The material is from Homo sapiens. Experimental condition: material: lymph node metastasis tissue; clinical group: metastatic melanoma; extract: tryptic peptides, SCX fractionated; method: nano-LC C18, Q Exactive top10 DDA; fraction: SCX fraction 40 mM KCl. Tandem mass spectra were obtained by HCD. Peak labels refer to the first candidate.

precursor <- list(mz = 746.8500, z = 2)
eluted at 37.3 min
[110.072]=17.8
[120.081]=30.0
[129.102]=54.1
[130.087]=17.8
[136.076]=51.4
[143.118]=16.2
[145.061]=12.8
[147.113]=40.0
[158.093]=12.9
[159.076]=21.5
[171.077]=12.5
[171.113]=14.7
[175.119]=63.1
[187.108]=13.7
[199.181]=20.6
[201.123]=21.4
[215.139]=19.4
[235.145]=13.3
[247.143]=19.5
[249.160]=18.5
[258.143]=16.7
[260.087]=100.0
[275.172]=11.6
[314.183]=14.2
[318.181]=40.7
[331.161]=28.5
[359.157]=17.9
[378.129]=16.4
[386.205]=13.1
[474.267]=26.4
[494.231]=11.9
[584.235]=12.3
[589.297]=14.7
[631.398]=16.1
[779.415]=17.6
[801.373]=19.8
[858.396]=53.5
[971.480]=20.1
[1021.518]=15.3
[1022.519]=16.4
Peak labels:
y1-H2O: 129.10
y1-NH3: 130.09
Y immonium: 136.08
internal IG-CO: 143.12
b2: 145.06
y1: 147.11
internal IG: 171.11
y2-NH3: 258.14
b3: 260.09
y2: 275.17
a4: 331.16
b4: 359.16
y3-NH3: 386.21
y4: 474.27
y5: 589.30
y7: 801.37
y8: 858.40
y9: 971.48
Shortlist:
* SGDVYIGPDDAQQK	very high
Molecular formula: C63H97N17O25; Calculated mass: 1491.6842 Da; Precursor error: +0.9 ppm; Backbone bonds with an ion: 10 of 13; Organism: Homo sapiens; Precursor neutral mass: 1491.685 Da; Residues whose order the peaks leave open: S1-G2, P8-D9, A11-Q12